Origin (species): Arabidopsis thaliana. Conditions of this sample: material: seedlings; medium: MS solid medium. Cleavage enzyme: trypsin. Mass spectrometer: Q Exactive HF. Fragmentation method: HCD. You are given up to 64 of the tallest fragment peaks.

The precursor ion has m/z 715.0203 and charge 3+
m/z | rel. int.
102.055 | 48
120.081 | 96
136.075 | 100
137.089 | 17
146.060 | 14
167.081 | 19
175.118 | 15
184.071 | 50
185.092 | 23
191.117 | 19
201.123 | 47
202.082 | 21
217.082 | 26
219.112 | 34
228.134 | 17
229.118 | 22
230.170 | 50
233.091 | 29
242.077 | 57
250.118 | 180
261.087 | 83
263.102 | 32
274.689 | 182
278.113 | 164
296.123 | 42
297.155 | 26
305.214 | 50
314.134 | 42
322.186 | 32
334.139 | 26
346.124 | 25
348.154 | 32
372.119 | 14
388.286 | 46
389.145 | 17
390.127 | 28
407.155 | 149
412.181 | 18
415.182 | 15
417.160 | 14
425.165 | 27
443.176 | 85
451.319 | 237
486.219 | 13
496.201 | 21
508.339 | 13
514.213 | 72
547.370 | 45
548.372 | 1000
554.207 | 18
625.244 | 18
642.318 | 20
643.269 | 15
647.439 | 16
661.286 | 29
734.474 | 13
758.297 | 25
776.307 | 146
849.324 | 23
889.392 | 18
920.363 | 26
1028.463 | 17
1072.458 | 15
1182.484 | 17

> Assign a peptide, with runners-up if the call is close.
NYEPSEEAFDINSVPK(tmtpro) 99%

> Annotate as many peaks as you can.
102.055 -> E immonium | 120.081 -> F immonium | 136.075 -> Y immonium | 167.081 -> int PS-H2O | 184.071 -> int NS-H2O | 185.092 -> int PS | 191.117 -> int AF-CO | 201.123 -> int DI-CO | 202.082 -> int NS | 217.082 -> int SE | 219.112 -> int AF | 228.134 -> int IN | 229.118 -> int DI | 250.118 -> a2 | 261.087 -> b2-NH3 | 263.102 -> int FD | 274.689 -> y2++ | 278.113 -> b2 | 296.123 -> int EPS-H2O | 305.214 -> whole tag | 314.134 -> int EPS | 334.139 -> int AFD | 346.124 -> int SEE | 348.154 -> int EAF | 389.145 -> b3-H2O | 390.127 -> b3-NH3 | 407.155 -> b3 | 417.160 -> int SEEA | 443.176 -> int EPSE | 451.319 -> y1 | 514.213 -> int PSEEA | 548.372 -> y2 | 647.439 -> y3 | 661.286 -> int PSEEAF | 734.474 -> y4 | 849.324 -> b7 | 920.363 -> b8

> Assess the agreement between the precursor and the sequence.
The calculated value is m/z 715.0220, and the resulting error is -2.4 ppm.

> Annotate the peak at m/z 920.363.
That's b8 at m/z 920.363, in other words the first 8 residues (NYEPSEEA), charge 1+.

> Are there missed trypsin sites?
No missed cleavages.

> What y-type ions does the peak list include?
y1, y2, y3 and y4.